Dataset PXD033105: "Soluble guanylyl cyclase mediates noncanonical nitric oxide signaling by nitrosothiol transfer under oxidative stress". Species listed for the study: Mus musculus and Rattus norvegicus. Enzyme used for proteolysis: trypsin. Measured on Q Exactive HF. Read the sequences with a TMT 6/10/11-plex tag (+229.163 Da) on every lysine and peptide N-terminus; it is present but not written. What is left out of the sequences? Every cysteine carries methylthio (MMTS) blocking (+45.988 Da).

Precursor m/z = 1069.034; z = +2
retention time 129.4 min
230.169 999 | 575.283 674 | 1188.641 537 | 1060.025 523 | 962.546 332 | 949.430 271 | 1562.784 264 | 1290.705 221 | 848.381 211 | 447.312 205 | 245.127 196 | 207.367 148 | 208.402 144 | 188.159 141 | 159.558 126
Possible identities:
- ETDGSETPEPFAAEAK, probability 90%
Elemental formula: C87[13C]8H147N19[15N]2O34
Theoretical neutral mass: 2136.0628 Da
Backbone bonds with an ion: 5 of 15
Order taken from the database: E1-D3, G4-E6, P8-E9, P10-E14, A15-K16
Fragment annotation: whole tag at 230.169, int. PF at 245.127, y2 at 447.312, b3 at 575.283, b6 at 848.381, b7 at 949.430, y7 at 962.546, precursor-H2O(2+) at 1060.025, y9 at 1188.641, y13 at 1562.784